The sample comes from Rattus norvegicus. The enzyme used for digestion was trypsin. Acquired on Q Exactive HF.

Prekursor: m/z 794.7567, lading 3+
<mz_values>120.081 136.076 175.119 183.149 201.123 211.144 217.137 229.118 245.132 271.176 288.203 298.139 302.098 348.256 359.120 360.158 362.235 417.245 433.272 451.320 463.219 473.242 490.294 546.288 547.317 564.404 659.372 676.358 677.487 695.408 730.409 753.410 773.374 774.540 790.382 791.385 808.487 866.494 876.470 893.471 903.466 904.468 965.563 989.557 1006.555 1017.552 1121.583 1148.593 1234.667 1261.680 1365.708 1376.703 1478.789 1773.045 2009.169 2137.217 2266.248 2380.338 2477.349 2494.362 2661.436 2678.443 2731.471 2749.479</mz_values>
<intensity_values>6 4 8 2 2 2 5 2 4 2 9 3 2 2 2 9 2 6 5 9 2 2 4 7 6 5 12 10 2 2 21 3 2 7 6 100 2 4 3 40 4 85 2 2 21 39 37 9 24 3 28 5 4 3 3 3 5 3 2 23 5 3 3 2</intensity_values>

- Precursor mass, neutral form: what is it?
  (m/z − 1.00728) × 3 = 2381.248 Da.

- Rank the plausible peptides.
  [TMTpro]-GAGGEDLIMLDIYAIEELR (very high, 99%)

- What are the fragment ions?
  175.119 [y(1) +R], 288.203 [y(2) +L], 417.245 [y(3) +E], 546.288 [y(4) +E], 659.372 [y(5) +I], 730.409 [y(6) +A], 893.471 [y(7) +Y], 1006.555 [y(8) +I], 1121.583 [y(9) +D], 1234.667 [y(10) +L], 1365.708 [y(11) +M], 1478.789 [y(12) +I], 362.235 [b(1) +[TMTpro]-G], 433.272 [b(2) +A], 490.294 [b(3) +G], 547.317 [b(4) +G], 676.358 [b(5) +E], 791.385 [b(6) +D], 904.468 [b(7) +L], 1017.552 [b(8) +I], 1148.593 [b(9) +M], 1261.680 [b(10) +L], 1376.703 [b(11) +D], 271.176 [y(2)-NH3], 773.374 [b(6)-H2O], 876.470 [a(7)], 989.557 [a(8)], 201.123 [DL-CO internal], 217.137 [IM-CO internal], 229.118 [DL internal], 245.132 [IM internal], 302.098 [GED internal], 359.120 [GGED internal], 360.158 [MLD internal], 463.219 [DIYA internal], 473.242 [DLIM internal], 136.076 [imm Y]

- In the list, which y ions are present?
  y1, y2, y3, y4, y5, y6, y7, y8, y9, y10, y11 and y12.

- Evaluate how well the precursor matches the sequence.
  From the calculated m/z, 794.7564, an error of +0.4 ppm follows.

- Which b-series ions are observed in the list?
  b1, b2, b3, b4, b5, b6, b7, b8, b9, b10 and b11.

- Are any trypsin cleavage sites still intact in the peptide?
  Count: 0.